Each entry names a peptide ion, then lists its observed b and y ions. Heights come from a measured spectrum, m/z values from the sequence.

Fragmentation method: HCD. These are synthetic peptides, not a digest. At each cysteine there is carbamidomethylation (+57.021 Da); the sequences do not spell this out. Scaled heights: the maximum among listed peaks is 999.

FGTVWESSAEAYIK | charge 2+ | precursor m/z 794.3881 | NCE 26
147.113 80 y(1)
205.097 60 b(2)
260.197 50 y(2)
306.145 250 b(3)
405.213 120 b(4)
423.260 40 y(3)
494.297 60 y(4)
591.293 60 b(5)
592.285 90 y(10) 2+
623.340 50 y(5)
694.377 120 y(6)
781.409 170 y(7)
868.441 509 y(8)
997.484 470 y(9)
1183.563 999 y(10)
1282.631 140 y(11)

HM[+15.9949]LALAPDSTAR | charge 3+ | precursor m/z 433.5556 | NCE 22
235.115 30 b(4) 2+
285.102 30 b(2)
291.657 20 b(5) 2+
323.661 999 y(6) 2+
327.176 20 b(6) 2+
347.204 20 y(3)
359.180 60 y(7) 2+
398.186 40 b(3)
433.215 50 b(8) 2+
434.236 220 y(4)
469.223 190 b(4)
549.263 200 y(5)
582.307 400 b(5)
646.315 500 y(6)
653.344 320 b(6)
717.353 30 y(7)

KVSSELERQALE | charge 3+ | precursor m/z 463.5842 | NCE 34
148.060 999 y(1)
228.171 80 b(2)
261.145 100 y(2)
315.203 20 b(3)
402.235 20 b(4)
465.256 110 b(8) 2+
529.285 490 b(9) 2+
531.277 110 b(5)
564.804 649 b(10) 2+
616.341 50 y(5)
621.346 100 b(11) 2+
644.361 20 b(6)
745.384 50 y(6)
858.468 10 y(7)
1128.601 30 b(10)

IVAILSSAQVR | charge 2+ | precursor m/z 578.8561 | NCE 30
175.119 40 y(1)
213.160 669 b(2)
274.187 10 y(2)
284.197 869 b(3)
380.719 40 y(7) 2+
397.281 320 b(4)
402.246 30 y(3)
473.283 90 y(4)
510.365 30 b(5)
560.315 290 y(5)
647.347 909 y(6)
760.431 999 y(7)
873.515 350 y(8)
944.552 939 y(9)
1043.621 50 y(10)

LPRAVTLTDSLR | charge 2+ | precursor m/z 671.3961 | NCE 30
175.119 440 y(1)
211.144 20 b(2)
367.245 110 b(3)
375.235 999 y(3)
376.245 140 b(7) 2+
484.282 30 b(9) 2+
566.328 210 y(10) 2+
614.854 120 y(11) 2+
751.482 20 b(7)
805.441 110 y(7)
904.510 70 y(8)
967.557 819 b(9)
975.547 260 y(9)
1054.589 120 b(10)
1167.673 130 b(11)

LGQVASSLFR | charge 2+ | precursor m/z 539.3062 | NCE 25
171.113 80 b(2)
175.119 50 y(1)
299.171 599 b(3)
322.187 70 y(2)
340.690 10 y(6) 2+
398.240 170 b(4)
435.271 50 y(3)
454.253 120 y(8) 2+
469.277 100 b(5)
482.764 60 y(9) 2+
522.303 140 y(4)
556.309 20 b(6)
609.336 460 y(5)
680.373 999 y(6)
779.441 549 y(7)
907.500 50 y(8)
964.521 180 y(9)

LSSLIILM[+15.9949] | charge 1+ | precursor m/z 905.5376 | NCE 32
166.053 450 y(1)
201.123 100 b(2)
279.137 529 y(2)
288.155 290 b(3)
392.221 190 y(3)
401.239 999 b(4)
505.305 70 y(4)
514.324 819 b(5)
627.408 210 b(6)